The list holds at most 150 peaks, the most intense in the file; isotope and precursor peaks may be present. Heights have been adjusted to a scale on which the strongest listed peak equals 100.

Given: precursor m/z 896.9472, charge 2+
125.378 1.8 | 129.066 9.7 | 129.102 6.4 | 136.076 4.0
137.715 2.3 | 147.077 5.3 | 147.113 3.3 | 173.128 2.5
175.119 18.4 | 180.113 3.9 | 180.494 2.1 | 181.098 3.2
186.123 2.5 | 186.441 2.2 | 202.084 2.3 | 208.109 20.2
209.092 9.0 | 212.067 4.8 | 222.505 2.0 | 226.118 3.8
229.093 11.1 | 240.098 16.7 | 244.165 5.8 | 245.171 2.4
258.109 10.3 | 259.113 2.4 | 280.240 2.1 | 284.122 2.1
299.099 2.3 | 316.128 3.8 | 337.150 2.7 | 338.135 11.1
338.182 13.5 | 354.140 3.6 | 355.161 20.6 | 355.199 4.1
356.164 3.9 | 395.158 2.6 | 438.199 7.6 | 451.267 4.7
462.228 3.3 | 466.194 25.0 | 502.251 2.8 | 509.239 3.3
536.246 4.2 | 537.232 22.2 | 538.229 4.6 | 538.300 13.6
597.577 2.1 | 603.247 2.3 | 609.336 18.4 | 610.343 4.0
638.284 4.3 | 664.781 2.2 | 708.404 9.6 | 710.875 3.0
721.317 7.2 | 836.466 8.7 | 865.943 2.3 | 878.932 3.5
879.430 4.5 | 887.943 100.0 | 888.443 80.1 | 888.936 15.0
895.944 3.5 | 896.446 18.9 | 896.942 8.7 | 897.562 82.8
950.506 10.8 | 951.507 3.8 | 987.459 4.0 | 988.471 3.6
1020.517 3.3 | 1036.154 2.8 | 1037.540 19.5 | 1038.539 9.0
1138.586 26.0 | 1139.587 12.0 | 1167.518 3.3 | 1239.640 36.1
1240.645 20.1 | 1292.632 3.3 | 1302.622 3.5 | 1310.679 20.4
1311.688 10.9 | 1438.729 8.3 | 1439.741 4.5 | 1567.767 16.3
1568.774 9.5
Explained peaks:
175.119,y(1) +R
338.182,y(2) +Y
451.267,y(3) +L
538.300,y(4) +S
609.336,y(5) +A
708.404,y(6) +V
836.466,y(7) +Q
950.506,y(8) +N
1037.540,y(9) +S
1138.586,y(10) +T
1239.640,y(11) +T
1310.679,y(12) +A
1438.729,y(13) +Q
1567.767,y(14) +E
226.118,b(2) +QP
355.161,b(3) +E
1020.517,y(9)-17
208.109,b(2)-18
209.092,b(2)-17
337.150,b(3)-18
338.135,b(3)-17
466.194,b(4)-17
536.246,b(5)-18
537.232,b(5)-17
638.284,b(6)-17
1167.518,b(11)-17
887.943,parent-18(2+)
896.942,parent(2+)
202.084,int(SN)
240.098,int(EQ-18)
258.109,int(EQ)
136.076,Imm-Y
259.113,int(EQ) 13C
356.164,b(3) 13C
610.343,y(5) 13C
888.443,parent-18(2+) 13C
951.507,y(8) 13C
1038.539,y(9) 13C
1139.587,y(10) 13C
1240.645,y(11) 13C
1311.688,y(12) 13C
1439.741,y(13) 13C
1568.774,y(14) 13C
Candidate sequences:
#1 QPEQATTSNQVASLYR (confidence 99%)
PTMs: none | Monoisotopic mass: 1791.8751 Da | Mass error: +2.6 ppm | Matched intensity: 70% | Cleavages seen: 14 of 15 | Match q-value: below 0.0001 | Organism: Mus musculus

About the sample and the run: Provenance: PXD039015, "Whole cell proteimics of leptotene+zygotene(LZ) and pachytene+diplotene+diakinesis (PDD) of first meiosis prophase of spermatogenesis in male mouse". The material is from Mus musculus. The enzyme used for digestion was trypsin. Recorded with HCD fragmentation (instrument: Q Exactive Plus).